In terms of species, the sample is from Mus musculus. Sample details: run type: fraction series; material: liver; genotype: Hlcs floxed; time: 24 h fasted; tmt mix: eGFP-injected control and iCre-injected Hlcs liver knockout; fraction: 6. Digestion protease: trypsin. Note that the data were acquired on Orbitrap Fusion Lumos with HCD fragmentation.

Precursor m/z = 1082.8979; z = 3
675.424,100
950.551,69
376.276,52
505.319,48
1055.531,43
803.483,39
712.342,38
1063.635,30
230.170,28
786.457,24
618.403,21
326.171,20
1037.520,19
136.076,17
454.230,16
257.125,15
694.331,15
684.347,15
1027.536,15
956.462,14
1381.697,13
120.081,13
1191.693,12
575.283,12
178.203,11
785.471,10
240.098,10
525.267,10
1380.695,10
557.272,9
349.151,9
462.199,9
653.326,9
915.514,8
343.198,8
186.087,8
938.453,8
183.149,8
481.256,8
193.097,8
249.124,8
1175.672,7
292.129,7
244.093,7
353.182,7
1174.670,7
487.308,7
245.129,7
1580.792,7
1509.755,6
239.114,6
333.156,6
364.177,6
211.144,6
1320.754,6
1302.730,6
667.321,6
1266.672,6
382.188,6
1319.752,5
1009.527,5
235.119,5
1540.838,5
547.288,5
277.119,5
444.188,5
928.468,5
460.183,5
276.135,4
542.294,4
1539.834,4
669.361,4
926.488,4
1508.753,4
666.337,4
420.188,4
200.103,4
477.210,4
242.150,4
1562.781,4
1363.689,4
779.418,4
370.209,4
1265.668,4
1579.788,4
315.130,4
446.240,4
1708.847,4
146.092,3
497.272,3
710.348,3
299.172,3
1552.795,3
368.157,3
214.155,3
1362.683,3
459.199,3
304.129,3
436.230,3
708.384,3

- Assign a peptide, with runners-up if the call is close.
  - EFANIHPFVPLDQAQGYQQLFQGLEK[TMT6plex]: 99%

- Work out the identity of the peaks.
  - imm. F, 120.08
- imm. Y, 136.08
- internal PL-CO, 183.15
- internal AN, 186.09
- internal QA, 200.10
- internal PL, 211.14
- internal QL-CO, 214.16
- cleaved tag, 230.17
- internal HP, 235.12
- internal QL, 242.15
- internal DQ, 244.09
- internal PF, 245.13
- a2, 249.12
- internal QQ, 257.13
- internal FQ, 276.14
- b2, 277.12
- internal YQ, 292.13
- internal ANI, 299.17
- internal DQA, 315.13
- internal PLD, 326.17
- internal FAN, 333.16
- internal QGY, 349.15
- internal QQL, 370.21
- y1, 376.28
- internal HPF, 382.19
- internal YQQ, 420.19
- internal ANIH, 436.23
- b4-H2O, 444.19
- internal FANI, 446.24
- internal PLDQ, 454.23
- b4, 462.20
- internal QGYQ, 477.21
- internal HPFV, 481.26
- y2-H2O, 487.31
- y2, 505.32
- internal PLDQA, 525.27
- a5, 547.29
- b5-H2O, 557.27
- b5, 575.28
- y3, 618.40
- internal PLDQAQ, 653.33
- internal PFVPLD, 669.36
- y4, 675.42
- a6, 684.35
- b6-H2O, 694.33
- b6, 712.34
- y5-H2O, 785.47
- y5-NH3, 786.46
- y5, 803.48
- a8, 928.47
- b8-H2O, 938.45
- y6, 950.55
- b8, 956.46
- a9, 1027.54
- b9-H2O, 1037.52
- b9, 1055.53
- y7, 1063.64
- y8-NH3, 1174.67
- y8-NH3 13C, 1175.67
- y8, 1191.69
- b11, 1265.67
- b11 13C, 1266.67
- y9-NH3, 1302.73
- y9, 1319.75
- y9 13C, 1320.75
- b12-H2O, 1362.68
- b12-H2O 13C, 1363.69
- b12, 1380.70
- b12 13C, 1381.70
- b13, 1508.75
- b13 13C, 1509.76
- y11, 1539.83
- y11 13C, 1540.84
- b14, 1579.79
- b14 13C, 1580.79

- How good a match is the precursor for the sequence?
  The calculated m/z equals 1082.8977; accordingly, the error equals +0.2 ppm.